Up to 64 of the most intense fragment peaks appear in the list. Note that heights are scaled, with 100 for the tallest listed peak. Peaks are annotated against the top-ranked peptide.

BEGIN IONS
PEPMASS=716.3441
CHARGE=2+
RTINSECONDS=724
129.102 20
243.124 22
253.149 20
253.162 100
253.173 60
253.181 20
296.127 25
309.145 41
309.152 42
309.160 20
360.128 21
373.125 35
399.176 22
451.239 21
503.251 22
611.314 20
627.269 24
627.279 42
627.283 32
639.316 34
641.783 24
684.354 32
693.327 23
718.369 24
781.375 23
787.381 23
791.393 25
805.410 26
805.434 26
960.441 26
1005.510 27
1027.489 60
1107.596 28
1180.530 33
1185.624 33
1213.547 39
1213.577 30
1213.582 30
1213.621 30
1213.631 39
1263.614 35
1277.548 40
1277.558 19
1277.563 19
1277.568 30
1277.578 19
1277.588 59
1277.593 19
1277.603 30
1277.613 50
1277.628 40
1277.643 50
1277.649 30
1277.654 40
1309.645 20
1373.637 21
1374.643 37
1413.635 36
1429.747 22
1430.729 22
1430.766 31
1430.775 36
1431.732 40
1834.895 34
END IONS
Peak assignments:
718.369: y7+
805.410: y8+
1180.530: y11+
1277.603: y12+
639.316: y12++
1374.643: y13+
399.176: b4+
627.279: b6+
1027.489: b10+
787.381: y8-H2O+
451.239: y9-NH3++
1213.621: y12-CH4SO+
641.783: b13-H2O++
Top candidate: GPPM[Oxidation]DISNKASGEI
Certainty: 99%
Next best: none found
Calculated monoisotopic mass: 1430.6711 Da | Explained intensity: 20% | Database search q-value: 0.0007 | Taxon: Homo sapiens | Residues whose order the peaks leave open: D5-I6, N8-A10, S11-I14

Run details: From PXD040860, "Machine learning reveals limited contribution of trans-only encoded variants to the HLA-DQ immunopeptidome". Sampled organism(s): Homo sapiens. Conditions of this sample: run type: fraction series; strain: IHW09031; material: HLA-homozygous B lymphoblastoid cells; medium: RPMI with 15% fetal bovine serum and sodium pyruvate; extract: HLA-DQ-bound peptides (SPVL3 antibody affinity eluate); fraction: RP-HPLC fraction 19. A protease was not used on the sample before the peptides were measured. Instrument used: TripleTOF 5600.